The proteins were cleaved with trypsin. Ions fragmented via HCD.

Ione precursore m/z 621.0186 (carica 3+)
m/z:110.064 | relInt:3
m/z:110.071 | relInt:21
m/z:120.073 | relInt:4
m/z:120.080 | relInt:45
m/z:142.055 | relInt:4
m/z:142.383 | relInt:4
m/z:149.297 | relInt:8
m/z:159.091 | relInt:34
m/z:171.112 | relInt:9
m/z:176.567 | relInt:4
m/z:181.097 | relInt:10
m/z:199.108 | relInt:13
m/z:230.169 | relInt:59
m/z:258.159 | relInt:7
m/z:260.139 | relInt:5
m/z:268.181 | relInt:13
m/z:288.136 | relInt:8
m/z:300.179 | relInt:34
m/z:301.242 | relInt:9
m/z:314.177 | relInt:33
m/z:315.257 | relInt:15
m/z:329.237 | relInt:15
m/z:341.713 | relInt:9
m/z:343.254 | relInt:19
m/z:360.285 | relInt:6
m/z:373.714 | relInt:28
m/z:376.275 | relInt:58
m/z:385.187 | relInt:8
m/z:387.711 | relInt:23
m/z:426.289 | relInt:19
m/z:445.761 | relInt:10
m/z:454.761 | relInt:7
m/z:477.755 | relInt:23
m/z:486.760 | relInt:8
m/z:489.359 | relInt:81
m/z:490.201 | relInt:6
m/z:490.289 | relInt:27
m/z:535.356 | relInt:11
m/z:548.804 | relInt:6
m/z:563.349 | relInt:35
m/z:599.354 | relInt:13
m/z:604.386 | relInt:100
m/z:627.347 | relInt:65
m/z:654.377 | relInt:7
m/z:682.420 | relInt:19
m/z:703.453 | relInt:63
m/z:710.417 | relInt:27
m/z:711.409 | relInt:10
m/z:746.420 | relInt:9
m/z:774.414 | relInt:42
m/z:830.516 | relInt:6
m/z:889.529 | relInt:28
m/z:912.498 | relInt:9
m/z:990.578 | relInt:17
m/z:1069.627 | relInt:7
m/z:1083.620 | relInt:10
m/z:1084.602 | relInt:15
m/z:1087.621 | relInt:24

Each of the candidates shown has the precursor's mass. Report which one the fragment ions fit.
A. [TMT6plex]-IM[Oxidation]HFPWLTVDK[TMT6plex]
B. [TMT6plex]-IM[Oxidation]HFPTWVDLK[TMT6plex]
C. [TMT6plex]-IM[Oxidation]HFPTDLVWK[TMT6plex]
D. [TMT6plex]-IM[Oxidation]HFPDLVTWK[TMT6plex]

Chosen: B ([TMT6plex]-IM[Oxidation]HFPTWVDLK[TMT6plex]). In terms of matched b and y ions, the counts are 9 for A, 13 for B, 11 for C and 9 for D.

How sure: confident
Marked peaks:
ion	m/z
H immonium	110.071
F immonium	120.080
W immonium	159.091
int. PT-28	171.112
int. PT-18	181.097
int. PT	199.108
cleaved tag	230.169
int. TW-28	260.139
int. TW	288.136
b3^2	314.177
a1	315.257
b1	343.254
y1	376.275
int. PTW	385.187
b4^2	387.711
b2-64	426.289
b6-18^2	477.755
b6^2	486.760
y2	489.359
b2	490.289
b3-64	563.349
a3	599.354
y3	604.386
b3	627.347
y4	703.453
b4-64	710.417
a4	746.420
b4	774.414
y5	889.529
y6	990.578
y7-18	1069.627